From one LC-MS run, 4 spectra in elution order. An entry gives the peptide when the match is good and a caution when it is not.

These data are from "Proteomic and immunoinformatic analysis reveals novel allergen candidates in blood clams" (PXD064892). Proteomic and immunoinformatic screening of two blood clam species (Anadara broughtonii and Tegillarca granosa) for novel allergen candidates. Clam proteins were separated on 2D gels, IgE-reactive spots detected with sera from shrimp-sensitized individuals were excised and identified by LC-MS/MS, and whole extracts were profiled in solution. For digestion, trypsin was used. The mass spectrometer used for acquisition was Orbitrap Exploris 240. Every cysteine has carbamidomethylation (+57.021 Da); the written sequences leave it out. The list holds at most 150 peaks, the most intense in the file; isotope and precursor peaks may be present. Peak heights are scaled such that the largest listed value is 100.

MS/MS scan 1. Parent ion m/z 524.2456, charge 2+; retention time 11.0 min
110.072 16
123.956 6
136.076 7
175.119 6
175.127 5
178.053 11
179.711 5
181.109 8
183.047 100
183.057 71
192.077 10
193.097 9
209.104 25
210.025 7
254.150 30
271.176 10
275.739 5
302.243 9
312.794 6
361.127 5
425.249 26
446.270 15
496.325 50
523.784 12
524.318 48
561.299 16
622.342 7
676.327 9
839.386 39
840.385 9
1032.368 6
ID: AHYDDIASR
Reliability: very high, 99%
Precursor mass error: -1.4 ppm; Bonds covered: 5 of 8; Neutral mass: 1046.477 Da; Residues whose order the peaks leave open: A1-H2, I6-S8
Matched peaks:
175.12 y(1)
446.27 y(4)
561.30 y(5)
676.33 y(6)
839.39 y(7)
209.10 b(2)
181.11 a(2)
110.07 imm. H
136.08 imm. Y
840.39 y(7) iso1

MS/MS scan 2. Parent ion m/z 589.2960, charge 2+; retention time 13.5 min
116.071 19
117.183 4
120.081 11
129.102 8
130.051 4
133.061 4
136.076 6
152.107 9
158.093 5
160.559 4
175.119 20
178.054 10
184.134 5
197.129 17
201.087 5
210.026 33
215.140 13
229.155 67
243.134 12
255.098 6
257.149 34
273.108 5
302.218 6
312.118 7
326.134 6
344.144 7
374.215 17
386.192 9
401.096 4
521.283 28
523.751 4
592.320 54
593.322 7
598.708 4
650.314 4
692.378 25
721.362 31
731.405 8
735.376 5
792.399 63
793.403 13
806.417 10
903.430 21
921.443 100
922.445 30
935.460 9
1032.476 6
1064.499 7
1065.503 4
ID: LE[Methyl]EAEAFAQR
Reliability: high, 90%
Precursor mass error: -0.0 ppm; Bonds covered: 8 of 9; Neutral mass: 1176.577 Da; Residues whose order the peaks leave open: A8-Q9
Matched peaks:
175.12 y(1)
374.22 y(3)
521.28 y(4)
592.32 y(5)
721.36 y(6)
792.40 y(7)
921.44 y(8)
1064.50 y(9)
257.15 b(2)
386.19 b(3)
158.09 y(1)-17
903.43 y(8)-18
523.75 y(9)-18^2
229.16 a(2)
201.09 int EA
255.10 int E[Methyl]E-18
273.11 int E[Methyl]E
326.13 int E[Methyl]EA-18
344.14 int E[Methyl]EA
120.08 imm. F
593.32 y(5) iso1
793.40 y(7) iso1
922.45 y(8) iso1
1065.50 y(9) iso1

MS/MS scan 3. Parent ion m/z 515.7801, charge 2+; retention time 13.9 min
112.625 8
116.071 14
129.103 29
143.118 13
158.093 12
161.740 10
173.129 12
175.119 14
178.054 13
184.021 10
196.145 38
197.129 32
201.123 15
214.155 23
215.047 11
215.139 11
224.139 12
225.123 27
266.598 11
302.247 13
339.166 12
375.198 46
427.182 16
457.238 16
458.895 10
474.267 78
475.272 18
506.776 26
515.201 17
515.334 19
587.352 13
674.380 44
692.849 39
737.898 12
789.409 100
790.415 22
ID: QLDSIVGE[Methyl]R
Reliability: moderate, 65%
Alternative assignments: QLDSILGER - very low, 25%
Neutral mass: 1029.546 Da
Matched peaks, taking the likeliest candidate:
175.12 y(1)
375.20 y(3)
474.27 y(4)
587.35 y(5)
674.38 y(6)
789.41 y(7)
158.09 y(1)-17
457.24 y(4)-17
224.14 b(2)-18
225.12 b(2)-17
339.17 b(3)-18
427.18 b(4)-17
214.16 a(2)
506.78 parent-18^2
173.13 int SI-28
201.12 int SI
475.27 y(4) iso1
790.42 y(7) iso1

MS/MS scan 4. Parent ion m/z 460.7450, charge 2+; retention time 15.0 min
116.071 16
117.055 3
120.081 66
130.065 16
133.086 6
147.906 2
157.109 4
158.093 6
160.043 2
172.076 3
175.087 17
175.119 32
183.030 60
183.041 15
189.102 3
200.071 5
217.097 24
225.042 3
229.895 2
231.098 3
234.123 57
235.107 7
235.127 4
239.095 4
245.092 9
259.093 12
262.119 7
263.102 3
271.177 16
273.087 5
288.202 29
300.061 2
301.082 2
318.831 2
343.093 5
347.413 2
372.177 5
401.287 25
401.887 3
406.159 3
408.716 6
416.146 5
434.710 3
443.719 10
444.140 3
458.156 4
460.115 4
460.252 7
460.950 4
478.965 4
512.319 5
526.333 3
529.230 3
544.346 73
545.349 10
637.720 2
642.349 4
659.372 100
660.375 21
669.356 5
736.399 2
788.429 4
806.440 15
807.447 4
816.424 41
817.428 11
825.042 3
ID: NFDE[Methyl]ILR
Reliability: very low, 30%
Alternative assignments: NFDE[Methyl]LLR - very low, 30%; NFDE[Methyl]IIR - very low, 30%
Neutral mass: 919.475 Da
Matched peaks, taking the likeliest candidate:
175.12 y(1)
288.20 y(2)
401.29 y(3)
544.35 y(4)
659.37 y(5)
806.44 y(6)
262.12 b(2)
157.11 y(1)-18
158.09 y(1)-17
271.18 y(2)-17
526.33 y(4)-18
642.35 y(5)-17
788.43 y(6)-18
245.09 b(2)-17
234.12 a(2)
231.10 int DE[Methyl]-28
235.11 int FD-28
259.09 int DE[Methyl]
263.10 int FD
372.18 int DE[Methyl]I
406.16 int FDE[Methyl]
120.08 imm. F
235.13 a(2) iso1
545.35 y(4) iso1
660.38 y(5) iso1
807.45 y(6) iso1